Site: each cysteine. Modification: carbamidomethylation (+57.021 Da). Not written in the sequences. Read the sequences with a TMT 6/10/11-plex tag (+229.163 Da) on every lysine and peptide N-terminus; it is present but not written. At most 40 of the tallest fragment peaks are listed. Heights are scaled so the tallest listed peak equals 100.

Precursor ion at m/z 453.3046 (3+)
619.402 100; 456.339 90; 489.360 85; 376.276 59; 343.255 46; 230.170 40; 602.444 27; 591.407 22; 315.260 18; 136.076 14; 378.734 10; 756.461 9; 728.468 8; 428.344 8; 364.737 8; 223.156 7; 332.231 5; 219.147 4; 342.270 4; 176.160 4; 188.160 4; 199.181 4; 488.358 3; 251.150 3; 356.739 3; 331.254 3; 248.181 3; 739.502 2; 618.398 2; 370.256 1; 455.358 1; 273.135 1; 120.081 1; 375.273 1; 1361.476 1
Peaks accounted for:
136.08: Y immonium
223.16: internal-HI-CO
230.17: intact tag
251.15: internal-HI
315.26: a(1)
343.26: b(1)
370.26: y(4)^2+
376.28: y(1)
378.73: b(4)^2+
428.34: a(2)
456.34: b(2)
489.36: y(2)
591.41: a(3)
602.44: y(3)
619.40: b(3)
728.47: a(4)
739.50: y(4)
756.46: b(4)
Putative peptide: ILYHIIK
Chance of being right: 99%
Modified residues: only the fixed ones; Calculated mass: 1356.8899 Da; Mass error: +1.5 ppm; Cleavages seen: 6 of 6; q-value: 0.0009; Source protein: Cadherin-17 (CDH17, Q12864); Protein's organism: Homo sapiens; Neutral mass: 1356.892 Da; Stretches of unproven order: none

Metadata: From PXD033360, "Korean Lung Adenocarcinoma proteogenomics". Species: Homo sapiens. Experimental condition: material: lung tissue; clinical group: never-smoker lung adenocarcinoma without EGFR or ALK alteration; extract: tryptic peptides, high-pH reversed-phase fraction, global proteome; fraction: 9. Protein digestion was performed with trypsin. Data were collected with HCD fragmentation on Q Exactive.